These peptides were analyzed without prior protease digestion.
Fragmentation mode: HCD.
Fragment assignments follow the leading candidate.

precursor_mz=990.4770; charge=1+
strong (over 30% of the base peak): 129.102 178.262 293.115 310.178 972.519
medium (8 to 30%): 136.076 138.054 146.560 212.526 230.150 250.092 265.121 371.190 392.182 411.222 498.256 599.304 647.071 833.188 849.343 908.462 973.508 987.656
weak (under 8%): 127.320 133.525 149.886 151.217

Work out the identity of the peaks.
310.178 -> y(2), 411.222 -> y(3), 498.256 -> y(4), 599.304 -> y(5), 293.115 -> b(2), 392.182 -> b(3), 265.121 -> a(2), 136.076 -> imm. Y

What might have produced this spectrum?
YEVTSTKY
Estimated confidence: 99%
Other possibilities: none found

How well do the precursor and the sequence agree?
The computed m/z is 990.4779; the error is therefore -0.9 ppm.

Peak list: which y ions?
y2, y3, y4 and y5.